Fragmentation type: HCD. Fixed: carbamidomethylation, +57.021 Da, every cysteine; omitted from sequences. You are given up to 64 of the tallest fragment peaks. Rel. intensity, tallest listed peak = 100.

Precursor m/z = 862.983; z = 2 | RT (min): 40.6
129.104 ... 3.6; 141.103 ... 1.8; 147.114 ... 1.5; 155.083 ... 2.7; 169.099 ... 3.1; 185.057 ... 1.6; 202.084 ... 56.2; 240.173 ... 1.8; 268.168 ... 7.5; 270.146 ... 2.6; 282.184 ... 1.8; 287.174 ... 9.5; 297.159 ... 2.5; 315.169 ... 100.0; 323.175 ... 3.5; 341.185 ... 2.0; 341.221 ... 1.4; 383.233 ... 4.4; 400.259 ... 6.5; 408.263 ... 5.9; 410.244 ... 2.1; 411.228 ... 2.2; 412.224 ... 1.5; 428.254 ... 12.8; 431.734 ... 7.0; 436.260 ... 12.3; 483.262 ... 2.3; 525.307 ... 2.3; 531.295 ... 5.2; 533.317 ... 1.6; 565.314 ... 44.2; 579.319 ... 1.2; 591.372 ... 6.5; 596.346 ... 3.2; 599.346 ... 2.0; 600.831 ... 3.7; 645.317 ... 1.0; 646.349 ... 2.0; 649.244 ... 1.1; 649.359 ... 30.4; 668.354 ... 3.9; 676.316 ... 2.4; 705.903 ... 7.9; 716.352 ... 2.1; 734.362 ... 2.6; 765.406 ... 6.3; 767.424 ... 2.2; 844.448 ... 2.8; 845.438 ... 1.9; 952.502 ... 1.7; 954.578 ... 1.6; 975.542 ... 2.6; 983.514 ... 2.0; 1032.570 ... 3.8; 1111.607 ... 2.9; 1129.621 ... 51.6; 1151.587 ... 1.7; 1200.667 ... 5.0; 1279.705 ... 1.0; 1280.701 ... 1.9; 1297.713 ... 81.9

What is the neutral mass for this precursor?
Computed: 1723.951 Da. Method: (m/z − 1.00728) × 2.

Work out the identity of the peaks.
mz,ion
147.114,y1 +K
531.295,y5
668.354,y6 +H
765.406,y7 +P
431.734,y8++ +P
975.542,y9 +L
1032.570,y10 +G
1129.621,y11 +P
565.314,y11++
1200.667,y12 +A
600.831,y12++
1297.713,y13 +P
649.359,y13++
705.903,y14++ +L
202.084,b2 +SN
315.169,b3 +L
428.254,b4 +L
525.307,b5 +P
596.346,b6 +A
129.104,y1-H2O
845.438,y8-NH3
185.057,b2-NH3
297.159,b3-H2O
410.244,b4-H2O
411.228,b4-NH3
579.319,b6-NH3
287.174,a3
400.259,a4
141.103,internal-PA-CO
155.083,internal-PG
169.099,internal-PA
268.168,internal-PGL
282.184,internal-LPA
323.175,internal-PAPG
341.221,internal-NLL
436.260,internal-PAPGL
533.317,internal-PAPGLP
645.317,internal-PPHGQQ

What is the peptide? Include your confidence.
SNLLPAPGLPPHGQQAK [very strong, 99%]